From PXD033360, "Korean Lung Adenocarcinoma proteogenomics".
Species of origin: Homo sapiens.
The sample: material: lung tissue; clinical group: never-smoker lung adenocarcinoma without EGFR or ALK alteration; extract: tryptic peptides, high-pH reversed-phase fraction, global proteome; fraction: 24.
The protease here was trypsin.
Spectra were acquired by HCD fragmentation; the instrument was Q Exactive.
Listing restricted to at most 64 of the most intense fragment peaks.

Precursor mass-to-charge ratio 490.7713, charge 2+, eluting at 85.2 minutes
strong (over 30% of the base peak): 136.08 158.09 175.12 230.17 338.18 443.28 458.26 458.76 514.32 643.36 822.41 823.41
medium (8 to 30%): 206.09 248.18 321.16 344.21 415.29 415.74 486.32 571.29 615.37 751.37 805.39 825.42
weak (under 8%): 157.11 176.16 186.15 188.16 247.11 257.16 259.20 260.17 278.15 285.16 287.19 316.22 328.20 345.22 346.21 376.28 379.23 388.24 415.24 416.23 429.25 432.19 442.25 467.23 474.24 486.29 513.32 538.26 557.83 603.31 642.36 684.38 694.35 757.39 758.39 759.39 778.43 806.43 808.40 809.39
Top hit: (tmt)-GGVAEYR (98%)
Modifications: a TMT 6/10/11-plex tag on the N-terminus
Chemical formula: C40[13C]4H70N11[15N]O13
Calculated monoisotopic mass: 979.5290 Da
Precursor mass error: -1.0 ppm
Observed mass: 979.528 Da
Stretches of unproven order: none
Peak assignments:
* 338.18 = y2
* 643.36 = b5
* 175.12 = y1
* 514.32 = b4
* 443.28 = b3
* 230.17 = tag ion
* 136.08 = Y immonium
* 158.09 = y1-NH3
* 615.37 = a5
* 415.29 = a3
* 321.16 = y2-NH3
* 344.21 = b2
* 486.32 = a4
* 287.19 = b1
* 694.35 = y6
* 316.22 = a2
* 538.26 = y4
* 778.43 = a6
* 259.20 = a1
* 467.23 = y3
* 157.11 = y1-H2O
* 806.43 = b6